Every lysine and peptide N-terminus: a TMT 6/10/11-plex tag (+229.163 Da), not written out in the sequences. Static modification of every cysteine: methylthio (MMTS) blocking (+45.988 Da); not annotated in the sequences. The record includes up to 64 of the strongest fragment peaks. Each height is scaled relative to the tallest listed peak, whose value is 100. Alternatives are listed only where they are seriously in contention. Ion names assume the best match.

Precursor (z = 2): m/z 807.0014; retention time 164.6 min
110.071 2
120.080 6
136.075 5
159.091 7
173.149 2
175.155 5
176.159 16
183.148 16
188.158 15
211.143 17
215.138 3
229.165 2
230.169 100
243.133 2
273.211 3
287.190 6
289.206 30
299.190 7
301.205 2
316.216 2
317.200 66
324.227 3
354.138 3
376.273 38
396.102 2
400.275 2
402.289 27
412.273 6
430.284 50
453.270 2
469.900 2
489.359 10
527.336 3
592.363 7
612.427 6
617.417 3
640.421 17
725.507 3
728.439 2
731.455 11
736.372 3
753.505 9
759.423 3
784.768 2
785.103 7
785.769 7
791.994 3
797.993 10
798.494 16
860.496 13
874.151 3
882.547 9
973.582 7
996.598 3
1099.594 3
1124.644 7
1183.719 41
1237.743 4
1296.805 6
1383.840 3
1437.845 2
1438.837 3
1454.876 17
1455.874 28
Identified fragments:
m/z 183.15: internal LP-CO
m/z 211.14: internal LP
m/z 215.14: internal LE-CO
m/z 230.17: tag ion
m/z 243.13: internal LE
m/z 289.21: a1+
m/z 317.20: b1+
m/z 324.23: internal LPL
m/z 376.27: y1+
m/z 402.29: a2+
m/z 412.27: b2-H2O+
m/z 430.28: b2+
m/z 453.27: internal PLLE
m/z 489.36: y2+
m/z 527.34: b3+
m/z 592.36: y8++
m/z 612.43: a4+
m/z 617.42: y3+
m/z 640.42: b4+
m/z 725.51: a5+
m/z 731.46: y4+
m/z 753.51: b5+
m/z 797.99: prec-H2O++
m/z 798.49: prec-NH3++
m/z 860.50: y5+
m/z 882.55: b6+
m/z 973.58: y6+
m/z 996.60: b7+
m/z 1124.64: b8+
m/z 1183.72: y8+
m/z 1237.74: b9+
m/z 1296.81: y9+
First choice: SLPLLENQIK
ID confidence: 0.99
Modified residues: only the fixed ones
Theoretical neutral mass: 1611.9965 Da
Explained intensity: 76%
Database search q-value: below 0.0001
Measured neutral mass: 1611.988 Da
Residues the ladder does not order: none

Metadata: Organisms in this study: Mus musculus and Rattus norvegicus. The protein sample was treated with trypsin for digestion. Note that the instrument was Q Exactive HF.